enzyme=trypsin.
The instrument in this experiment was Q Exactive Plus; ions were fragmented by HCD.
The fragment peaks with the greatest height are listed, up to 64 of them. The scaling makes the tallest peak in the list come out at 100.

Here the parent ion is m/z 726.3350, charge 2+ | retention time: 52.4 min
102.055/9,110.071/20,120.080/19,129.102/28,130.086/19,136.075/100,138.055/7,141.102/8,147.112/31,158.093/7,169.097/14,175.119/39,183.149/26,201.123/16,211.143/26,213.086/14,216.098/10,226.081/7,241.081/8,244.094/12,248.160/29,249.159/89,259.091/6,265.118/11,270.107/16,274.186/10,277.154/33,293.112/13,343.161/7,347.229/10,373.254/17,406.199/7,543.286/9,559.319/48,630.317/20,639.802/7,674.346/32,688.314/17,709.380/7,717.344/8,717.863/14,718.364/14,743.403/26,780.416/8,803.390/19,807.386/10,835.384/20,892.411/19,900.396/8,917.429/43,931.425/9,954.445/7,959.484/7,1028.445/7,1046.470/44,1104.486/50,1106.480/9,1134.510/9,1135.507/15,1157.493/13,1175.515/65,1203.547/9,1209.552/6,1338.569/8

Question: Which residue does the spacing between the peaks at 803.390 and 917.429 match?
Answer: A difference of 114.039 is observed; it matches asparagine (N), residue mass 114.043.

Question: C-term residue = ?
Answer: Residue: arginine (R).

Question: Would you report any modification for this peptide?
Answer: No, nothing to report.

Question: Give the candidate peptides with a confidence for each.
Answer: {"LYEENEDGEVVR": "99%"}

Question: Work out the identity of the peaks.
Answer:
* 175.119 = y1
* 274.186 = y2
* 373.254 = y3
* 559.319 = y5
* 674.346 = y6
* 803.390 = y7
* 917.429 = y8
* 1046.470 = y9
* 1175.515 = y10
* 1338.569 = y11
* 277.154 = b2
* 406.199 = b3
* 158.093 = y1-NH3
* 900.396 = y8-NH3
* 1157.493 = y10-H2O
* 249.159 = a2
* 216.098 = int. EN-CO
* 226.081 = int. EN-H2O
* 241.081 = int. EE-H2O
* 244.094 = int. EN
* 259.091 = int. EE
* 265.118 = int. YE-CO
* 293.112 = int. YE
* 102.055 = imm E
* 136.075 = imm Y